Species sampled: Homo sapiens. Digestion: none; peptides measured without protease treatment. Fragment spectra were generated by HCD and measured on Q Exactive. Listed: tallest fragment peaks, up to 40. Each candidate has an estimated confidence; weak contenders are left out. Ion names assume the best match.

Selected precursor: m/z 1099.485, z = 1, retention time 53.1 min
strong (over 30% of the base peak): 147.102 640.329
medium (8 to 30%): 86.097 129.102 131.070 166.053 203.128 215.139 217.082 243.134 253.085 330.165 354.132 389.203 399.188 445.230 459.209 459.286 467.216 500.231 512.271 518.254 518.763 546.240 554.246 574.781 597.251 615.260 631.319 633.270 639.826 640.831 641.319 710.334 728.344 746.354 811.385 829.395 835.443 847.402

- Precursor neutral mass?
  The m/z less the proton mass (1.00728), all multiplied by 1, is 1098.478 Da.

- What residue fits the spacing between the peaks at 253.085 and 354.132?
  Observed 101.047, residue mass 101.048, matched to threonine (T).

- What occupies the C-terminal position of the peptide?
  Methionine, symbol M.

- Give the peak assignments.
  166.05 y1 | 253.09 y2 | 354.13 y3 | 467.22 y4 | 554.25 y5 | 217.08 b2 | 330.17 b3 | 459.21 b4 | 546.24 b5 | 633.27 b6 | 746.35 b7 | 847.40 b8 | 615.26 b6-H2O | 728.34 b7-H2O | 829.40 b8-H2O | 389.20 int(SSLT) | 86.10 imm(L/I)

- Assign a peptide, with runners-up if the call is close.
    SELESSLTSM(ox) [confident]

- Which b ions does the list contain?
  b2, b3, b4, b5, b6, b7 and b8.

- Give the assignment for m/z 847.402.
  That's b8 at m/z 847.402, in other words the first 8 residues (SELESSLT), charge 1+.

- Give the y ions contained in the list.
  y1, y2, y3, y4 and y5.